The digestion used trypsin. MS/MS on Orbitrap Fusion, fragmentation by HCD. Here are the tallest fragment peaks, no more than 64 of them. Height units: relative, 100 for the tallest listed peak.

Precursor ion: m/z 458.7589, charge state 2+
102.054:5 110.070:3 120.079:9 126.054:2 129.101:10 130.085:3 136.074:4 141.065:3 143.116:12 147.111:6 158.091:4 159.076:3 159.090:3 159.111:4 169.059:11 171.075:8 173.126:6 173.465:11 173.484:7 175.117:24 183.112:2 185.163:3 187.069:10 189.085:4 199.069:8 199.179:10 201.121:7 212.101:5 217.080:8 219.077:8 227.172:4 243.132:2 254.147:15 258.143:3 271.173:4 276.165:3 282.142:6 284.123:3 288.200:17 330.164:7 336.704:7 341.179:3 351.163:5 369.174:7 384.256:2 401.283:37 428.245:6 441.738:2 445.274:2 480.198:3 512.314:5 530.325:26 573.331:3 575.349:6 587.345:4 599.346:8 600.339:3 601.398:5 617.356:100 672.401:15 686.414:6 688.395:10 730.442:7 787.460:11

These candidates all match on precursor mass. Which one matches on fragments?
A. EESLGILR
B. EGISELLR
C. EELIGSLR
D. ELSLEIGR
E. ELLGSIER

Select B (EGISELLR).

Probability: 0.99
Matched peaks:
y5 617.356
y3 401.283
y4 530.325
y1 175.117
y2 288.200
b2-H2O 169.059
y7 787.460
int. LL-CO 199.179
b2 187.069
int. SE-H2O 199.069
int. SE 217.080
y5-H2O 599.346
y6 730.442
int. IS 201.121
b4-H2O 369.174
int. ISE 330.164
int. IS-CO 173.126
b3-H2O 282.142
y4-H2O 512.314
a1 102.054
y2-NH3 271.173
int. SE-CO 189.085
y1-NH3 158.091
int. LL 227.172
a2 159.076
int. GIS 258.143
int. IS-H2O 183.112
int. EL 243.132
y3-NH3 384.256